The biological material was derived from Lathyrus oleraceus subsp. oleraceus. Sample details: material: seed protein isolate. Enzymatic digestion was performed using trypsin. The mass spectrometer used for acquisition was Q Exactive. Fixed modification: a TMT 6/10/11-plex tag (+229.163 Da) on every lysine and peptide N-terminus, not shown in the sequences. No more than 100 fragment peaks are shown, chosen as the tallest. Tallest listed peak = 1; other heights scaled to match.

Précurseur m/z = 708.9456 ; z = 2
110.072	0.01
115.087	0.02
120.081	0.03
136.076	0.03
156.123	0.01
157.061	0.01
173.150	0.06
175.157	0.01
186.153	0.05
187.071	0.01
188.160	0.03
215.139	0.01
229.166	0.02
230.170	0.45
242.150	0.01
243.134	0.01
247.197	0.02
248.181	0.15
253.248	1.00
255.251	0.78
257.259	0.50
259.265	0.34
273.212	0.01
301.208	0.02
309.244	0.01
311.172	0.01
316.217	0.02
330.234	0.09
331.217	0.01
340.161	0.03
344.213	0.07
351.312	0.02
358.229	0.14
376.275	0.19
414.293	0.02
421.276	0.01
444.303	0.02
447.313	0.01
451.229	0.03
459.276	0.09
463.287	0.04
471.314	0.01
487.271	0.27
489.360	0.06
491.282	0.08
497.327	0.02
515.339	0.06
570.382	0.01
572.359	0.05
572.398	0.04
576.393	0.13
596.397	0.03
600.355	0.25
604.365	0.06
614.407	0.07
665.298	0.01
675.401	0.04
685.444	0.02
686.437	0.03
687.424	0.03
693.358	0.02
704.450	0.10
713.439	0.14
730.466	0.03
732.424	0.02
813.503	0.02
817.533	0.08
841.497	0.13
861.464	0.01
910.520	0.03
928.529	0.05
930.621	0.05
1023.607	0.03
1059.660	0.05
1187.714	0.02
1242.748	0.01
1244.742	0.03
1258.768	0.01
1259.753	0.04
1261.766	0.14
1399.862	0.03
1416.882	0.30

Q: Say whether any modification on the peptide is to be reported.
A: No, nothing to report.

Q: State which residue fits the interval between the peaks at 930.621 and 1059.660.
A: Spacing 129.039 -> glutamate (E), residue mass 129.043.

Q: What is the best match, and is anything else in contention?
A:
#1 QELLQSLK (99%)

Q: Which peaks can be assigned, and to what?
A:
230.17	tag ion
330.23	a1+
344.21	y4-NH3++
358.23	b1+
376.28	y1+
459.28	a2+
487.27	b2+
489.36	y2+
572.36	a3+
576.39	y3+
600.36	b3+
685.44	a4+
686.44	y4-H2O+
687.42	y4-NH3+
704.45	y4+
713.44	b4+
813.50	a5+
817.53	y5+
841.50	b5+
910.52	b6-H2O+
928.53	b6+
930.62	y6+
1023.61	b7-H2O+
1059.66	y7+
1416.88	precursor+

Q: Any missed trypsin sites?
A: There are none.

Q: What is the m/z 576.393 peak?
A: The signal at m/z 576.393 corresponds to y3+, namely the last 3 residues (SLK), charge 1+.